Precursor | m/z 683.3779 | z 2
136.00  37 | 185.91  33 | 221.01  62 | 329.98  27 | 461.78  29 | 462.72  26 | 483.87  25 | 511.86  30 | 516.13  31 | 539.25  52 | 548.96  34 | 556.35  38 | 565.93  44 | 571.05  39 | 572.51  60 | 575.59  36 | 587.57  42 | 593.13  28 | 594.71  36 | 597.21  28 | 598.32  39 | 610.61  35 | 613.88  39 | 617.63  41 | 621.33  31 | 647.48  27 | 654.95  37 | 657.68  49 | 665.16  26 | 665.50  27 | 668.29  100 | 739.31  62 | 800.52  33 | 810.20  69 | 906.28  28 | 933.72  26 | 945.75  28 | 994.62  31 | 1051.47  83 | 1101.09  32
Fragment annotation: 571.05 y5 | 668.29 y6 +P | 739.31 y7 +A | 810.20 y8 +A | 994.62 y10 +AL | 1051.47 y11 +G | 556.35 b6 | 906.28 y9-NH3
Candidate: DAQGALAAPTPVVR - near certain, 99%
Formula: C59H100N18O19 | Calculated monoisotopic mass: 1364.7412 Da | Precursor mass error: +0.0 ppm | Backbone bonds with an ion: 6 of 13 | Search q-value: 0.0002 | Measured neutral mass: 1364.741 Da | Residues the ladder does not order: D1-Q3, A5-L6, T10-R14

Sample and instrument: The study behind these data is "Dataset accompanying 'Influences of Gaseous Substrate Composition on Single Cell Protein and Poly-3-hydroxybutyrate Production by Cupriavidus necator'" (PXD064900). The origin of the sample is Cupriavidus necator H16. Sample details: strain: H16 (ATCC 17699); material: cell pellet; medium: defined minimal medium DSM 55 modified. Protein cleavage by trypsin. Acquired on Orbitrap Fusion Lumos. Fragments were measured at unit resolution, so match them within 0.5 m/z.